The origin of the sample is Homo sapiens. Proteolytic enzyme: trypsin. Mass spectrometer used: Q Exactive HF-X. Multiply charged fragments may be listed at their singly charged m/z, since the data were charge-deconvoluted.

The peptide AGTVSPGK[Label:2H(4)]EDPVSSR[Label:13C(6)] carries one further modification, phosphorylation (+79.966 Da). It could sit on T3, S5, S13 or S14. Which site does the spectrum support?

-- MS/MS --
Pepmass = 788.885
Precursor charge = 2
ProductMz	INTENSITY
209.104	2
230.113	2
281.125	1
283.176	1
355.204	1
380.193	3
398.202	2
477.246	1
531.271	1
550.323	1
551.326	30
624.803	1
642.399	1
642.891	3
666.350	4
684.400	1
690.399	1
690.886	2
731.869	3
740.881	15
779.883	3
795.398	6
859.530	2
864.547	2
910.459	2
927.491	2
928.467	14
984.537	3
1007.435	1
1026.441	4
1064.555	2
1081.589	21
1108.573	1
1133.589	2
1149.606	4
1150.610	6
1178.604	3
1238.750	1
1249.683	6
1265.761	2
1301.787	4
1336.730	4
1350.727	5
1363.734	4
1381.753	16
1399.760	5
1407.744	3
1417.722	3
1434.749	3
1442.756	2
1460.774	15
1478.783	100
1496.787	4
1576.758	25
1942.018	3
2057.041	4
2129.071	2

Answer: S5 (AGTVS[Phospho]PGK[Label:2H(4)]EDPVSSR[Label:13C(6)]). Localization to S5 is in line with b(3) at 230.113 and y(11)++ at 624.803; localization to T3 is not. ion(s): y(5) at 551.326, y(7) at 795.398 and y(10) at 1081.589 | fits: S5 | does not fit: S13. The fragment evidence, y(5) at 551.326, y(7) at 795.398 and y(10) at 1081.589, agrees with S5 but not with S14.

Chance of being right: 99%
Fragment ions: [(230.113, "b(3)"), (355.204, "y(3)"), (398.202, "y(7)++"), (531.271, "int(PGK[Label:2H(4)]ED)"), (551.326, "y(5)"), (624.803, "y(11)++"), (666.350, "y(6)"), (684.400, "b(8)-H3PO4"), (779.883, "parent-H2O++"), (795.398, "y(7)"), (928.467, "b(10)-H3PO4"), (984.537, "y(9)"), (1026.441, "b(10)"), (1064.555, "y(10)-NH3"), (1081.589, "y(10)"), (1150.610, "y(11)-H3PO4"), (1249.683, "y(12)-H3PO4"), (1350.727, "y(13)-H3PO4"), (1407.744, "y(14)-H3PO4"), (1576.758, "parent")]